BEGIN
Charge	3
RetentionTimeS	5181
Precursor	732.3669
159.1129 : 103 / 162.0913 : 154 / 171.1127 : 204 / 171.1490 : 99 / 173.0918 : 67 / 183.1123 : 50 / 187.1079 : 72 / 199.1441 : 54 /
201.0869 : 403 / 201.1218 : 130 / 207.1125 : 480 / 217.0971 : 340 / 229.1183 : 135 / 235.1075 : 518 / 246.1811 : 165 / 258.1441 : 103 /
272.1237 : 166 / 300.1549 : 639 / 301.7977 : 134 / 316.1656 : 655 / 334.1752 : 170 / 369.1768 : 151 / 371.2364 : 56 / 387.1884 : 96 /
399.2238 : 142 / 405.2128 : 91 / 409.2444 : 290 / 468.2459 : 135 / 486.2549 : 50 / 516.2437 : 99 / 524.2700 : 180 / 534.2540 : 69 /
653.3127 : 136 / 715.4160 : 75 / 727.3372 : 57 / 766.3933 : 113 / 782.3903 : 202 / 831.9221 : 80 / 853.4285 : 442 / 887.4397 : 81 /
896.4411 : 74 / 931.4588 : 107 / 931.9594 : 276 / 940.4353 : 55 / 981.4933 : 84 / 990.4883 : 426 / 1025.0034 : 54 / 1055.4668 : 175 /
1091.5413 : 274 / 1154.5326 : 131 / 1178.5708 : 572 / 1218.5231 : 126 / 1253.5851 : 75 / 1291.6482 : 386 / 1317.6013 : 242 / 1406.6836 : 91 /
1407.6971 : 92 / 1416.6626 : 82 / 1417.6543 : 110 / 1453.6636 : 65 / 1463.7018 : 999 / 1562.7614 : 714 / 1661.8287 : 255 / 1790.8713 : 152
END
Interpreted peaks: SV-CO internal at 159.11, VA internal at 171.11, VV-CO internal at 171.15, AE-CO internal at 173.09, LS-H2O internal at 183.11, SV internal at 187.11, VV internal at 199.14, AE internal at 201.09, LS internal at 201.12, a2 at 207.11, b2-H2O at 217.10, EV internal at 229.12, b2 at 235.11, y2 at 246.18, SVA internal at 258.14, VGD internal at 272.12, VAE internal at 300.15, b3-H2O at 316.17, b3 at 334.18, SVAE internal at 387.19, VAEV internal at 399.22, b4 at 405.21, y3 at 409.24, b5-H2O at 516.24, y4 at 524.27, b5 at 534.25, y5 at 653.31, y6 at 766.39, y7 at 853.43, y17 2+ at 931.46, y8 at 990.49, b19 2+ at 1025.00, y9 at 1091.54, y10 at 1178.57, y11 at 1291.65, y12 at 1406.68, y12 isotope at 1407.70, y13 at 1463.70, y14 at 1562.76, y15 at 1661.83, y16 at 1790.87
Ranking:
1. FSVAEVVGDLSTHSLEDYVK: 99%
Formula: C98H151N23O34

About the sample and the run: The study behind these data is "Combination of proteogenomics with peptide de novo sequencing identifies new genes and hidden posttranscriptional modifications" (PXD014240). The sample comes from Sordaria macrospora. Digested with trypsin.